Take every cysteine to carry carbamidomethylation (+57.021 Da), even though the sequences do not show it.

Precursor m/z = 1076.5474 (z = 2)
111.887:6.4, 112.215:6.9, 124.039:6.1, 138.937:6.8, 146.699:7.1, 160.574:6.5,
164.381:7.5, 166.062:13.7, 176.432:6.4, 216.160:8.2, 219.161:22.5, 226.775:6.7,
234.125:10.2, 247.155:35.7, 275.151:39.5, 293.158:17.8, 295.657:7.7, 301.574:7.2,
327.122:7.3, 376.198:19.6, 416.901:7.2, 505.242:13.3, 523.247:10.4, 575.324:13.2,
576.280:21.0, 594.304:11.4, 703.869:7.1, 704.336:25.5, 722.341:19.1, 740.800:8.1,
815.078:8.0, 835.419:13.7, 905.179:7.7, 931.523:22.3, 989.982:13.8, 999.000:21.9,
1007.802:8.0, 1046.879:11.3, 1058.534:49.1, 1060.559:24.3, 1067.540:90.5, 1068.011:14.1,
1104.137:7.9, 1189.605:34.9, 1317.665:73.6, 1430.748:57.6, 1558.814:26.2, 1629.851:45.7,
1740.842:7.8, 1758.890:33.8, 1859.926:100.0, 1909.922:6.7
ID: [+42.0106]-LHTEAQIQEEGTVVELTGR
Chance of being right: 0.99
Mods: acetylation on the N-terminus
Elemental formula: C91H150N26O34
Calculated mass: 2151.0808 Da
Precursor error: -0.2 ppm
Intensity explained: 70%
From protein: Alpha-2-macroglobulin (A2M, P01023)
Position in protein: 320-338
Taxon: Homo sapiens
Order taken from the database: G11-V14, E15-R19
Labelled peaks:
575.32 y5
931.52 y9
1060.56 y10
1189.61 y11
1317.67 y12
1430.75 y13
1558.81 y14
1629.85 y15
1758.89 y16
1859.93 y17
999.00 y18²⁺
293.16 b2
523.25 b4
722.34 b6
835.42 b7
1740.84 y16-H2O
989.98 y18-H2O²⁺
275.15 b2-H2O
376.20 b3-H2O
505.24 b4-H2O
576.28 b5-H2O
704.34 b6-H2O
1067.54 parent-H2O²⁺

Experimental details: The sample was taken from Homo sapiens. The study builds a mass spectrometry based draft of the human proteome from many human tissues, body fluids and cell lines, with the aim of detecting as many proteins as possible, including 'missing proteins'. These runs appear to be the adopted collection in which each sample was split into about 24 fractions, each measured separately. The peptides come from proteins digested with trypsin. Fragmentation = HCD.